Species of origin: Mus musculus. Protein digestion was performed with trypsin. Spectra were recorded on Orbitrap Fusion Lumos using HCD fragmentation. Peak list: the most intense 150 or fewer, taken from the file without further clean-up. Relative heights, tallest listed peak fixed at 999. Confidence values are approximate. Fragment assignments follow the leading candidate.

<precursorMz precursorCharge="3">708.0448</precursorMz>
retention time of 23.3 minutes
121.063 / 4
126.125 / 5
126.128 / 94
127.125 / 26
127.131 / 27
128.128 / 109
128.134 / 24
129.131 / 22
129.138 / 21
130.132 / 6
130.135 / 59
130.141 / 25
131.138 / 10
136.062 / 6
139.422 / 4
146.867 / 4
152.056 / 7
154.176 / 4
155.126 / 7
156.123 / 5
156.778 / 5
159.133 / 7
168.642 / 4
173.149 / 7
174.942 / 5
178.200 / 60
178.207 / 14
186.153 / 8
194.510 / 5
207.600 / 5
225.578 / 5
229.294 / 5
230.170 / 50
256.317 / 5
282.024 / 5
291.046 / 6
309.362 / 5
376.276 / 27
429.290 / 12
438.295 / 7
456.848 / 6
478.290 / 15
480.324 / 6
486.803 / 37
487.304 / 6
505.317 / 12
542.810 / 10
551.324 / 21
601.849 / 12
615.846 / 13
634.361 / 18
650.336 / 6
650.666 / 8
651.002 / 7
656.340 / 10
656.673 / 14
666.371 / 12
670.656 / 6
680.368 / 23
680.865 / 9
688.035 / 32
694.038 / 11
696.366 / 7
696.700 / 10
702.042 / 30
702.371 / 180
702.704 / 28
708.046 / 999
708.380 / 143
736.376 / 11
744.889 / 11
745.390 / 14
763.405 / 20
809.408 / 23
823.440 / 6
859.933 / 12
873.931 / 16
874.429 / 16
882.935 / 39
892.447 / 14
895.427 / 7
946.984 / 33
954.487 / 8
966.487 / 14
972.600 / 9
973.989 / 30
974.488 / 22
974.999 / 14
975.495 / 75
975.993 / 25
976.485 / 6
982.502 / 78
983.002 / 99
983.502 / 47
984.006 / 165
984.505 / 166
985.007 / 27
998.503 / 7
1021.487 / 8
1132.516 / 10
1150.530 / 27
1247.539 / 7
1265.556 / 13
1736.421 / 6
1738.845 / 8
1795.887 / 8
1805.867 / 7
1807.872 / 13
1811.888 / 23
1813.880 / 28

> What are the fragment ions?
reporter ion = 126.125 | reporter ion = 126.128 | reporter ion = 127.125 | reporter ion = 127.131 | reporter ion = 128.128 | reporter ion = 128.134 | reporter ion = 129.131 | reporter ion = 129.138 | reporter ion = 130.132 | reporter ion = 130.135 | reporter ion = 130.141 | reporter ion = 131.138 | whole tag = 230.170 | y1 = 376.276 | b3(2+) = 429.290 | b4-17(2+) = 478.290 | b4(2+) = 486.803 | b4(2+) 13C = 487.304 | y2 = 505.317 | b5-17(2+) = 542.810 | b5(2+) = 551.324 | b6(2+) = 615.846 | y3 = 634.361 | b7(2+) = 680.368 | b7(2+) 13C = 680.865 | precursor-18(3+) = 702.042 | precursor-17(3+) = 702.371 | precursor-17(3+) 13C = 702.704 | precursor(3+) = 708.046 | precursor(3+) 13C = 708.380 | b8-17(2+) = 736.376 | b8(2+) = 744.889 | y4-18 = 745.390 | y4 = 763.405 | b9(2+) = 809.408 | b10(2+) = 873.931 | b10(2+) 13C = 874.429 | y5 = 892.447 | b4 = 972.600 | y6 = 1021.487 | y7-18 = 1132.516 | y7 = 1150.530 | y8-18 = 1247.539 | y8 = 1265.556

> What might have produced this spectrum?
* (tmt)-NK(tmt)RDEEEEEEK(tmt) (prob. 99%)

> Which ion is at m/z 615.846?
m/z 615.846 is identified as b6(2+), representing the first 6 residues (NKRDEE), charge 2+.